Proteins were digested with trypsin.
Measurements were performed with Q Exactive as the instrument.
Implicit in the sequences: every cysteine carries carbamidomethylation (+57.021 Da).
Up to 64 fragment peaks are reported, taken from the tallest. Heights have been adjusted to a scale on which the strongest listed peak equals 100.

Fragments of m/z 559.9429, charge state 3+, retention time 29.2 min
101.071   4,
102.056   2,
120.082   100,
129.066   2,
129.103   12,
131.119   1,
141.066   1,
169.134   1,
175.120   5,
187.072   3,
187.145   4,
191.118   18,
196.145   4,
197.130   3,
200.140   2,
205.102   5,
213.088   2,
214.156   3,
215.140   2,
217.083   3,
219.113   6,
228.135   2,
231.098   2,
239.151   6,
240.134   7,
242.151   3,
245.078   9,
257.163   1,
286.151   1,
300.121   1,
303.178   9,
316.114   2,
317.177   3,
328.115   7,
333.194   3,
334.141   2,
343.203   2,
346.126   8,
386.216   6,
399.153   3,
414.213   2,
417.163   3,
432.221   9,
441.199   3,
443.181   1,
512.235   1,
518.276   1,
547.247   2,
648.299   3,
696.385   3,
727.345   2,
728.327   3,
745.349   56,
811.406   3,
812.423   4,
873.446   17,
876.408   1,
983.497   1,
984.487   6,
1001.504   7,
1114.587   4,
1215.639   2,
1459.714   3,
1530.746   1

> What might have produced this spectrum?
FADETLQKPTDEQR
Chance of being right: 99%

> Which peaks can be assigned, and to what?
101.071	imm. Q
102.056	imm. E
120.082	imm. F
175.120	y1
187.072	AD internal
187.145	TL-CO internal
191.118	a2
197.130	TL-H2O internal
213.088	ET-H2O internal
214.156	LQ-CO internal
215.140	TL internal
217.083	TD internal
219.113	b2
231.098	ET internal
242.151	LQ internal
245.078	DE internal
257.163	QK internal
286.151	y2-NH3
303.178	y2
316.114	ADE internal
328.115	DET-H2O internal
334.141	b3
346.126	DET internal
414.213	y3-H2O
417.163	ADET internal
432.221	y3
443.181	PTDE internal
547.247	y4
648.299	y5
727.345	y6-H2O
728.327	y6-NH3
745.349	y6
873.446	y7
983.497	y8-H2O
984.487	y8-NH3
1001.504	y8
1114.587	y9
1215.639	y10
1459.714	y12
1530.746	y13

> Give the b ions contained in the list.
b2 and b3.